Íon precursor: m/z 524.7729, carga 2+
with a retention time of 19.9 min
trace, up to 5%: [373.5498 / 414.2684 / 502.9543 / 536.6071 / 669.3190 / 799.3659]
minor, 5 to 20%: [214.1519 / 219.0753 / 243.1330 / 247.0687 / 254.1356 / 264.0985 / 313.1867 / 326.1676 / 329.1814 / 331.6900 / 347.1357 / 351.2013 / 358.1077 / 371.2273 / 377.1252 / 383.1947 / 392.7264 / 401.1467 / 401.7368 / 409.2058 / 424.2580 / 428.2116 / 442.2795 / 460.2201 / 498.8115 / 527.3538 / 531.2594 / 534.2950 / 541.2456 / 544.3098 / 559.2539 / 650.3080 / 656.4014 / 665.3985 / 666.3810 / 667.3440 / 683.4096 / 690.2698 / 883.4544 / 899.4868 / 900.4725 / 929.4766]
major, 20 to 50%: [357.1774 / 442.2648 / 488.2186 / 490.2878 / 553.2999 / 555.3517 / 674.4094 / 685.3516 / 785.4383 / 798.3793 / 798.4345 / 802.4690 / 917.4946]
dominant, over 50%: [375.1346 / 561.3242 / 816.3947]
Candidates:
1) MDQLAKELT: 0.99
Mods: none
Monoisotopic mass: 1047.5270 Da
Bond coverage: 7 of 8
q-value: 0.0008
Source protein: Chromogranin-A (Chga, P26339)
Neutral mass: 1047.531 Da
Assignments: 243.1330 EL internal | 313.1867 QLA internal | 329.1814 AKE internal | 347.1357 a3 | 357.1774 DQL internal | 358.1077 b3-NH3 | 371.2273 KEL internal | 375.1346 b3 | 401.7368 y7^2 | 428.2116 DQLA internal | 442.2648 LAKE internal | 460.2201 a4 | 488.2186 b4 | 490.2878 y4 | 531.2594 a5 | 541.2456 b5-H2O | 559.2539 b5 | 561.3242 y5 | 656.4014 y6-H2O | 674.4094 y6 | 785.4383 y7-NH3 | 798.3793 b7-H2O | 799.3659 b7-NH3 | 802.4690 y7 | 816.3947 b7 | 899.4868 y8-H2O | 900.4725 y8-NH3 | 917.4946 y8 | 929.4766 b8

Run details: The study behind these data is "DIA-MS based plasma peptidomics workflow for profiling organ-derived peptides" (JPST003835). The sample was prepared from Mus musculus. The study builds a DIA-MS peptidomics workflow for mouse plasma, using organ-derived peptides to make empirical spectral libraries. Peptide extracts from plasma and eleven organs were acquired by DDA and DIA, used to build libraries, and then applied to plasma DIA data. Conditions of this sample: material: pancreas; extract: endogenous peptide extract. Protease treatment was omitted before the peptides were measured. Spectra were acquired on timsTOF HT.